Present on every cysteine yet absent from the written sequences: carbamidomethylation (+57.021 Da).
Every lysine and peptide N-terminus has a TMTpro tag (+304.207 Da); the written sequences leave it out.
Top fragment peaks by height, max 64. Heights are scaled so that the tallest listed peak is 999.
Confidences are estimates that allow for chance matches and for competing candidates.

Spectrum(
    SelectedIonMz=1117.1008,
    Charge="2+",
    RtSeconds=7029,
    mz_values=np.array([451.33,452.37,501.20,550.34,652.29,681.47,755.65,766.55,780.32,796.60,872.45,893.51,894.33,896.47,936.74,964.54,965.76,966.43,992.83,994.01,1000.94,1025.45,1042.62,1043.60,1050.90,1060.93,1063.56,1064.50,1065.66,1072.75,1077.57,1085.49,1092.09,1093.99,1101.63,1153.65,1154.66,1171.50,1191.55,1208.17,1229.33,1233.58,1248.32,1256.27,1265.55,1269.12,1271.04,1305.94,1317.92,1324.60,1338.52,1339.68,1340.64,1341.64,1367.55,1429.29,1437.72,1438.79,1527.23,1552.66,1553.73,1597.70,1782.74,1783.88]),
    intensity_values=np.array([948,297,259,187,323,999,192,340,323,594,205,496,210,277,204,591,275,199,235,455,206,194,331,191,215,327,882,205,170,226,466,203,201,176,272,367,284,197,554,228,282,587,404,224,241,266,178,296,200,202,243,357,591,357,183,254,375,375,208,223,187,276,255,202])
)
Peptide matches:
  CGEEIAVQFVDMVK - 0.99
Modified residues: only the fixed ones
Monoisotopic mass: 2232.1780 Da
Mass error: +4.1 ppm
Bonds covered: 9 of 13
Neutral mass: 2232.187 Da
Stretches of unproven order: C1-E4, F9-V10
Ions assigned:
mz,ion
451.33,y1
452.37,y1 M+1
550.34,y2
681.47,y3
780.32,b4
796.60,y4
893.51,b5
894.33,b5 M+1
964.54,b6
1042.62,y6
1043.60,y6 M+1
1063.56,b7
1064.50,b7 M+1
1153.65,y7-NH3
1154.66,y7-NH3 M+1
1191.55,b8
1340.64,y9
1341.64,y9 M+1
1437.72,b10
1438.79,b10 M+1
1552.66,b11
1553.73,b11 M+1

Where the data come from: Source species: Homo sapiens. Peptides were generated by digestion with trypsin. Note that fragmentation was by CID. Low-resolution MS/MS; allow 0.5 m/z on fragment masses.